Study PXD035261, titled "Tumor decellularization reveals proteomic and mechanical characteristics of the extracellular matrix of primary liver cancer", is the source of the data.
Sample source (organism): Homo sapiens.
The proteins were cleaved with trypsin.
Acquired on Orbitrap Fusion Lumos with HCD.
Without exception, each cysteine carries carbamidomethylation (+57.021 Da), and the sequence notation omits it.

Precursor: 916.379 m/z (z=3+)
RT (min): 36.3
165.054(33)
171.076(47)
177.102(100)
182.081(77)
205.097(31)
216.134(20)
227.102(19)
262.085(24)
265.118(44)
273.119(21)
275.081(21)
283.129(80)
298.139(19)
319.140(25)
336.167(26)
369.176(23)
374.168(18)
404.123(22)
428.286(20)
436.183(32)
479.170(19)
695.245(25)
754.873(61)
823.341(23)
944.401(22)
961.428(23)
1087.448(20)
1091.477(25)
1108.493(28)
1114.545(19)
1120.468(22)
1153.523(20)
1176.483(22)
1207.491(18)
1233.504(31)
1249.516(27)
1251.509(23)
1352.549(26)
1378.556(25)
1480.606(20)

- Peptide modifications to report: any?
  Negative.

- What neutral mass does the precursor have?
  The m/z less the proton mass (1.00728), all multiplied by 3, is 2746.115 Da.

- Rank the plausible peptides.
  #1 GFNCESKPEAEETCFDKYTGNTY - secure, 99%

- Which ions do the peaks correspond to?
  177.102 (a2); 283.129 (y2); 182.081 (y1); 265.118 (y2-18); 436.183 (y4-18); 205.097 (b2); 1108.493 (y9); 1249.516 (b11); 1352.549 (y11-17); 1378.556 (b12); 319.140 (b3); 695.245 (b6); 1091.477 (y9-17); 262.085 (internal TC); 961.428 (y8); 823.341 (b7); 1251.509 (y10-17); 404.123 (internal NCE); 1120.468 (b10); 944.401 (y8-17); 273.119 (internal TGN); 275.081 (internal NC); 216.134 (internal SK); 1480.606 (y12-18); 479.170 (b4); 227.102 (internal PE); 298.139 (internal PEA); 374.168 (internal TGNT)

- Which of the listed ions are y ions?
  y1, y2, y8 and y9.

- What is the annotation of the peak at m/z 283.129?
  m/z 283.129, ion y2, the last 2 residues (TY), charge 1+.